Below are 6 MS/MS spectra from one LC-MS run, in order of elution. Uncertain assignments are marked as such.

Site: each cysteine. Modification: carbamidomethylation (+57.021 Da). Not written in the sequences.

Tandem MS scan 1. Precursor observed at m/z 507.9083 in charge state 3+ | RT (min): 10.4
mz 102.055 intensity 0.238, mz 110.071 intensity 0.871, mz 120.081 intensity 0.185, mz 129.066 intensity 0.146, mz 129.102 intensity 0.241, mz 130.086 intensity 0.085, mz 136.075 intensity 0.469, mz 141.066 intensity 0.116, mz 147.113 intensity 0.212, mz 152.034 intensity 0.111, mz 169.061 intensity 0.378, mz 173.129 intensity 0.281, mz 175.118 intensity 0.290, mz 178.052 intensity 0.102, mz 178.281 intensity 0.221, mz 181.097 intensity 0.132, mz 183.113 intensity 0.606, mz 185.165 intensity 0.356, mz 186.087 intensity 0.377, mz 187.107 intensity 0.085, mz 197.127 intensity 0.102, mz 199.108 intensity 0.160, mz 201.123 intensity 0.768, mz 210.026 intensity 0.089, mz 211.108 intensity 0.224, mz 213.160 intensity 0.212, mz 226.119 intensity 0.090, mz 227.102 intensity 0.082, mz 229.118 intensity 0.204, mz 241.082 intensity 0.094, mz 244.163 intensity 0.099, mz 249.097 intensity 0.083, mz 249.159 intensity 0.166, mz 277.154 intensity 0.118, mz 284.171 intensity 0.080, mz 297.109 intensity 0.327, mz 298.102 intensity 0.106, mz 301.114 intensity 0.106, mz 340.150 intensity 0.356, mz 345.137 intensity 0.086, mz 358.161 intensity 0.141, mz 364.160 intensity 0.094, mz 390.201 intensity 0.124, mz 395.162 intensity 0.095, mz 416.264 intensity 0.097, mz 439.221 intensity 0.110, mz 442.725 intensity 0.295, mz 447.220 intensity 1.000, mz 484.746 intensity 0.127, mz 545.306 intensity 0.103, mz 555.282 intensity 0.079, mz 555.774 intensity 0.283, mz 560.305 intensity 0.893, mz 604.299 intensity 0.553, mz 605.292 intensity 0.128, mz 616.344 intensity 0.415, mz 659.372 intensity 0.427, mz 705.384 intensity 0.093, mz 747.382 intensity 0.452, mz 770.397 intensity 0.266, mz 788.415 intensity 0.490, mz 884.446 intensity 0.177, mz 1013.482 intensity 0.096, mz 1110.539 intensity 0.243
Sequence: GQEPPEHMAELQR (0.99)
Matched intensity: 33%
Explained peaks:
imm(E)	102.055
imm(H)	110.071
b2-17	169.061
y1	175.118
b2	186.087
b3-17	298.102
internal-PEH	364.160
b4-17	395.162
y3	416.264
y7(2+)	442.725
y4	545.306
y9(2+)	555.774
y10(2+)	604.299
y5	616.344
y6	747.382
y7	884.446
y8	1013.482
y9	1110.539

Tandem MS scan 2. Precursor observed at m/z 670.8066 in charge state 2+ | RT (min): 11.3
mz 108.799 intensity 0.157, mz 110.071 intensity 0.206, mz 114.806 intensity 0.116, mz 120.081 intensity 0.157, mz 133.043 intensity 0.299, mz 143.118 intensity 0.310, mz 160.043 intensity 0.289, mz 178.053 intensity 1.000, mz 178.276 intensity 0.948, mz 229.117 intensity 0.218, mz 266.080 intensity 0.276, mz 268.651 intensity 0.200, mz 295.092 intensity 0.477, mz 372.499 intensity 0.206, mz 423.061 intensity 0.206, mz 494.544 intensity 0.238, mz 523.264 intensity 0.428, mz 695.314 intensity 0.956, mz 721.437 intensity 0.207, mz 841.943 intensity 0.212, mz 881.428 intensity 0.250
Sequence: IDGSSSVGDSNFR (0.80) / other (0.20)
Explained peaks:
imm(F)	120.081
b2	229.117
y4	523.264
y6	695.314
y8	881.428

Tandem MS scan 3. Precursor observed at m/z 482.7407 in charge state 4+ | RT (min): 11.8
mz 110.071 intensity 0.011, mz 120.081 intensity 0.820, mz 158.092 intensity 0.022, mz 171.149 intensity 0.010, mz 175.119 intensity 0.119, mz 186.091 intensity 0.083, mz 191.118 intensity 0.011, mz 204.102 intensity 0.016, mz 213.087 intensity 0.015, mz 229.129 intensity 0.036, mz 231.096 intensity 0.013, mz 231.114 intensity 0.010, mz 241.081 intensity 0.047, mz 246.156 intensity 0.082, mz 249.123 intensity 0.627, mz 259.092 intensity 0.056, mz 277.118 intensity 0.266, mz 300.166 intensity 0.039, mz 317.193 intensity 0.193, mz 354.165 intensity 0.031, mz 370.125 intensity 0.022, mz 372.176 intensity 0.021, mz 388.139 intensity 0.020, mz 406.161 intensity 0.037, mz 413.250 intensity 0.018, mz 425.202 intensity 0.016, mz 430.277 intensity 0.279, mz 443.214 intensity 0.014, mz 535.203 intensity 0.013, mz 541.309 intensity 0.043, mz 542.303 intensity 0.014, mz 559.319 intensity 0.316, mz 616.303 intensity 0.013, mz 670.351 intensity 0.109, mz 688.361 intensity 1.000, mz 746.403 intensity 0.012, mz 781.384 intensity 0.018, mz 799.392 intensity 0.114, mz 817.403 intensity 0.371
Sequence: VVQYSHSQMQEHVSLR (0.35) / other (0.65)
Explained peaks:
imm(H)	110.071
y1-17	158.092
a2	171.149
y1	175.119

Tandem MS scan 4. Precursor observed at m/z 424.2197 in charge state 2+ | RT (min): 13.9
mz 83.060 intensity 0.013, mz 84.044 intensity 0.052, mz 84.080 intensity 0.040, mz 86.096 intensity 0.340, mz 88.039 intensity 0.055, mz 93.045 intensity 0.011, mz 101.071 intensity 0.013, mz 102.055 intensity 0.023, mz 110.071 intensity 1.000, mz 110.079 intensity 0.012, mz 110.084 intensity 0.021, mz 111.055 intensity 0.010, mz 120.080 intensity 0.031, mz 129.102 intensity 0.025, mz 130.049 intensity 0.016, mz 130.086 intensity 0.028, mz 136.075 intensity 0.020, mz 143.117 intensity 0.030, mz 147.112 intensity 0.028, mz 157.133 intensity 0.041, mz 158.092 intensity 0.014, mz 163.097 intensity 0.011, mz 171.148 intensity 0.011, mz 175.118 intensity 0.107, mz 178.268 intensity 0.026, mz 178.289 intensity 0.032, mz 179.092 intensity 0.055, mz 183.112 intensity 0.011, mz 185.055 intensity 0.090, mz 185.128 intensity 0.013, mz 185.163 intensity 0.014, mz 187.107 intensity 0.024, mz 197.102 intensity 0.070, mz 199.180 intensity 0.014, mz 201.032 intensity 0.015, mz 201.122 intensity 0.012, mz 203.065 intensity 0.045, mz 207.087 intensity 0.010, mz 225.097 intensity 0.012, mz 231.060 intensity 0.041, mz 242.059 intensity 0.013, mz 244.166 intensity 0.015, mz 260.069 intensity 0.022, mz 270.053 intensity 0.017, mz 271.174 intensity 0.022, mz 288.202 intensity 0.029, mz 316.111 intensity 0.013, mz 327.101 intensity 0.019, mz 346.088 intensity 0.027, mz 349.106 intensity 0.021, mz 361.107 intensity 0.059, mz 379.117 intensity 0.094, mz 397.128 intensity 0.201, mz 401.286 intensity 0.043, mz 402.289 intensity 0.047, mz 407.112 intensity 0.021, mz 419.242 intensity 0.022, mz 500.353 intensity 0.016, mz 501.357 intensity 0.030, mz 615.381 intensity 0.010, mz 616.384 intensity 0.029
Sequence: unidentified

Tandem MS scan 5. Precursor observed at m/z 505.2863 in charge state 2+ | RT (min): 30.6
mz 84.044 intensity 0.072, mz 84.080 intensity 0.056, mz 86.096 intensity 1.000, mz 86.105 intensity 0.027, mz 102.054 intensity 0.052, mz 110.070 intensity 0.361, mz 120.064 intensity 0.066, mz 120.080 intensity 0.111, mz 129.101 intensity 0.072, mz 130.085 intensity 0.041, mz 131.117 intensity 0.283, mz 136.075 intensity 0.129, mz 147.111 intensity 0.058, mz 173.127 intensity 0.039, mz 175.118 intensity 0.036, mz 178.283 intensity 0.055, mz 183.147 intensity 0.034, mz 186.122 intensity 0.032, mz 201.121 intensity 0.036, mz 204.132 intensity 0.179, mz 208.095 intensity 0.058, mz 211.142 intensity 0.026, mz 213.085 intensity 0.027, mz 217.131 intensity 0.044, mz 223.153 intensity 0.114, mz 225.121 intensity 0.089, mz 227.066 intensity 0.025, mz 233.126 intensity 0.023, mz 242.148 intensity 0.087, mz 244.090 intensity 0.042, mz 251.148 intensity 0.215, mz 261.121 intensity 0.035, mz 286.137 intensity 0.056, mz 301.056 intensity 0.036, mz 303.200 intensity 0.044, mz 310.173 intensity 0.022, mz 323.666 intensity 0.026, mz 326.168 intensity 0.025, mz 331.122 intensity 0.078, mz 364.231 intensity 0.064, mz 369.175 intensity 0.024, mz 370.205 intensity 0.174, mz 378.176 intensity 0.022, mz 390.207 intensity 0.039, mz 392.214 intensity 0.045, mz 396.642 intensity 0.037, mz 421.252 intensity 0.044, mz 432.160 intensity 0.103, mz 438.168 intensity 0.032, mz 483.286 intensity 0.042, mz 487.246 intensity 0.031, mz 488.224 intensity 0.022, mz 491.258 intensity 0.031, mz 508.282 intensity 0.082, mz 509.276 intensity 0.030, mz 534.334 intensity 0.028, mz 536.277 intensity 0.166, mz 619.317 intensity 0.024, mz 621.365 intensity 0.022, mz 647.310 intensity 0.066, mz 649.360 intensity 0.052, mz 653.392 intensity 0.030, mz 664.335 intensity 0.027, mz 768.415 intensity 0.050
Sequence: LQDGLLHIT (0.60) / other (0.40)
Explained peaks:
imm(Q-17)	84.044
imm(L/I)	86.096
y1-18	102.054
imm(H)	110.070
y1	120.064
b2-17	225.121
b2	242.148
internal-DGL	286.137
internal-LLH	364.231
y3	370.205
internal-GLLH	421.252
y4	483.286
y6	653.392
y7	768.415

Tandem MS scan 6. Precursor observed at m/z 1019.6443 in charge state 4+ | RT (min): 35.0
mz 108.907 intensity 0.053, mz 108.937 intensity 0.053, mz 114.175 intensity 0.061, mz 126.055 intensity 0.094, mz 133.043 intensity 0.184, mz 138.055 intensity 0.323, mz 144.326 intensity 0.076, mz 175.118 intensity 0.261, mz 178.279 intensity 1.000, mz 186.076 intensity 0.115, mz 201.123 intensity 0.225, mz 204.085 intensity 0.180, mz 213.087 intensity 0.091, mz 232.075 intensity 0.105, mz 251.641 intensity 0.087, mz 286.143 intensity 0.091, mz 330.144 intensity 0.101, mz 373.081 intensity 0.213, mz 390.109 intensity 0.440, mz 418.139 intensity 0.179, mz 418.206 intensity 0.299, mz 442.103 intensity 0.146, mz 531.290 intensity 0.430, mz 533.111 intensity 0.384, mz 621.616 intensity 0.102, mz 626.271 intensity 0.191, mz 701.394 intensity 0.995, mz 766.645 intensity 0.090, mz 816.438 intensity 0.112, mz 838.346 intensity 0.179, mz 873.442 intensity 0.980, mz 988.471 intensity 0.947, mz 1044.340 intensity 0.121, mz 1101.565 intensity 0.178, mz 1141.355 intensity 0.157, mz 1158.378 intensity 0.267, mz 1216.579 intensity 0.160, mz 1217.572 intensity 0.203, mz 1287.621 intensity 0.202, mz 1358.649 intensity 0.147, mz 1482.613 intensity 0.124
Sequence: CDN[Ammonia-loss]CPYNHNPDQADTDNNGEGDACAADIDGDGILNER (0.20) / CDNCPYN[Ammonia-loss]HNPDQADTDNNGEGDACAADIDGDGILNER (0.15) / other (0.65)
The fragments leave the site open.
Explained peaks, assuming the first:
a1	133.043
y1	175.118
internal-PD	213.087
internal-AC	232.075
b3	373.081
internal-DACA	418.139
y3	418.206
y4	531.290
b4	533.111
internal-PYNHN	626.271
y6	701.394
y8	873.442
y9	988.471
b8	1044.340
y10	1101.565
b9-17	1141.355
b9	1158.378
y11	1216.579
y12	1287.621
y13	1358.649

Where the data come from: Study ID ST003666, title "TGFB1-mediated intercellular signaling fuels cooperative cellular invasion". The sample was obtained from Homo sapiens. The study asks how leader and follower cell subpopulations, isolated from a collectively invading cancer cell population by image-guided selection (SaGA), communicate during cooperative invasion. Conditioned media from the two subpopulations were compared by label-free proteomics to define differences in their secreted proteins. Conditioned media from leader and follower cultures; label-free LC-MS/MS proteomics on Orbitrap Fusion Lumos, searched against human UniProtKB/Swiss-Prot. The sample: material: conditioned medium; strain: follower subpopulation. The proteins underwent trypsin digestion. The measurements used Thermo Orbitrap Fusion Lumos Tribrid as the mass spectrometer and HCD for fragmentation.